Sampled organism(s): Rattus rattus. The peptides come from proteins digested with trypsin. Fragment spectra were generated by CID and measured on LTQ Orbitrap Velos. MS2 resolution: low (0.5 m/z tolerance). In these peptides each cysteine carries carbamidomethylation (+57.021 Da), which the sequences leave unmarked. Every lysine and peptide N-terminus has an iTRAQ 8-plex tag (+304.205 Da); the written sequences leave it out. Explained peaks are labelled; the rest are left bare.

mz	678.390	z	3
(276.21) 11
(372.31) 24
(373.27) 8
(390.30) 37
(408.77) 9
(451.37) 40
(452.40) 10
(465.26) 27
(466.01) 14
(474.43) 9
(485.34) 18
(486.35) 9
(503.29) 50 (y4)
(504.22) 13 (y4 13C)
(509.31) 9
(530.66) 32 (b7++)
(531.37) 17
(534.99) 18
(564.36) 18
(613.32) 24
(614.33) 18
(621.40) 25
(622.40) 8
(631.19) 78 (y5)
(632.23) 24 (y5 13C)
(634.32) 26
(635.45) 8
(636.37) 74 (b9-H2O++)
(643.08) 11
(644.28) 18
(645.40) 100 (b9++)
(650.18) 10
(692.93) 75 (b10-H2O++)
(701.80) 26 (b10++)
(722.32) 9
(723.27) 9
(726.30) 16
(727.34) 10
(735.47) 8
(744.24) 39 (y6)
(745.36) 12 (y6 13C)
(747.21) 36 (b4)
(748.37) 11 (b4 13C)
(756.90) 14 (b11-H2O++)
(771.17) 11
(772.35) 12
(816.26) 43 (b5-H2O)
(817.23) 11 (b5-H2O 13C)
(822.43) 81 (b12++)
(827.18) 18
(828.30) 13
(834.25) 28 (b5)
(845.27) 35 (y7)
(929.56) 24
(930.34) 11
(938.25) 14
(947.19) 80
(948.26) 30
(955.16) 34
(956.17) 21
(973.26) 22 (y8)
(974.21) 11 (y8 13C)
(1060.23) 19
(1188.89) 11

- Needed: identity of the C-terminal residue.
  Arginine, R.

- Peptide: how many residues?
  Peptide length = 15 residues.

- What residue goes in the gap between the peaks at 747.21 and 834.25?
  Delta = 87.04; match: serine (S) (residue mass 87.03).

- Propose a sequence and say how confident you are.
  DDVLSLLQTLQLNTR
Confidence: 0.99
Alternative assignments: none found

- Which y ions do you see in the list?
  y4, y5, y6, y7 and y8.

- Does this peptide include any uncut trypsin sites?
  There are none.